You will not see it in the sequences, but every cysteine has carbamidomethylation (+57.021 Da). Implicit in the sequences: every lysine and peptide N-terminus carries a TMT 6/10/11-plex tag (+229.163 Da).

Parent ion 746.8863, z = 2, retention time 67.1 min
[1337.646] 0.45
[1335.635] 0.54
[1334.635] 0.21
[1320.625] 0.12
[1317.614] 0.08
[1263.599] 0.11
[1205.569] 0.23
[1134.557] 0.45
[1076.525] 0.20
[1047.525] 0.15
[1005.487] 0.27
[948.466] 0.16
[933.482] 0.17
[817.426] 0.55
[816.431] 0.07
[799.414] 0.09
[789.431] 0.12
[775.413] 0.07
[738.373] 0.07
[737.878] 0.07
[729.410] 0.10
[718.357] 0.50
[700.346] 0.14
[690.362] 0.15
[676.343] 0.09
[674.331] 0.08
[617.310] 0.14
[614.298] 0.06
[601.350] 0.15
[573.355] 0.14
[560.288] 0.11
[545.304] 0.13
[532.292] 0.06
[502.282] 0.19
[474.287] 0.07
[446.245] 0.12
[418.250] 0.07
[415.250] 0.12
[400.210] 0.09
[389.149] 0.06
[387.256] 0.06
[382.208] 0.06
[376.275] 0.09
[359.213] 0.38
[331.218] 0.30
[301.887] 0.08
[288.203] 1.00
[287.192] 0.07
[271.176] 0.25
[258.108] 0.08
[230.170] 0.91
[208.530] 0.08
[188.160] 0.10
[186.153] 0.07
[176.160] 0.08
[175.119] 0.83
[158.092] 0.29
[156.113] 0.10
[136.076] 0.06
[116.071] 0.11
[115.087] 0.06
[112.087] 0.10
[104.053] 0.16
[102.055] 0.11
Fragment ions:
m/z 175.119: y1 +R
m/z 288.203: y2 +L
m/z 545.304: y5 +GAE
m/z 676.343: y6 +M
m/z 775.413: y7 +V
m/z 933.482: y9 +GT
m/z 1047.525: y10 +N
m/z 1134.557: y11 +S
m/z 359.213: b1 +E
m/z 446.245: b2 +S
m/z 560.288: b3 +N
m/z 617.310: b4 +G
m/z 718.357: b5 +T
m/z 817.426: b6 +V
m/z 948.466: b7 +M
m/z 1005.487: b8 +G
m/z 1076.525: b9 +A
m/z 1205.569: b10 +E
m/z 158.092: y1-NH3
m/z 271.176: y2-NH3
m/z 700.346: b5-H2O
m/z 799.414: b6-H2O
m/z 331.218: a1
m/z 418.250: a2
m/z 532.292: a3
m/z 690.362: a5
m/z 789.431: a6
m/z 737.878: parent-H2O++
m/z 738.373: parent-NH3++
m/z 258.108: int. GAE
m/z 389.149: int. MGAE
m/z 102.055: E immonium
m/z 104.053: M immonium
m/z 112.087: R-NH3 immonium
m/z 230.170: intact tag
Possible identities:
#1 ESNGTVMGAELR - 99%
Molecular formula: C58[13C]4H106N17[15N]O22S | Monoisotopic mass: 1491.7554 Da | Mass error: +1.8 ppm | Matched intensity: 70% | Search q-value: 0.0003 | From protein: Myosin light chain 4 (Myl4, P09541) | Protein positions: 141-152 | Measured neutral mass: 1491.758 Da

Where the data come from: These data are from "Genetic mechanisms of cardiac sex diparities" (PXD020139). The sample under study is from Mus musculus. Recorded for this sample: material: heart; mixed conditions: sexes and strains or genotypes in one TMT set; fraction: 3. The protein sample was treated with trypsin for digestion. Which instrument and fragmentation? Q Exactive HF and HCD.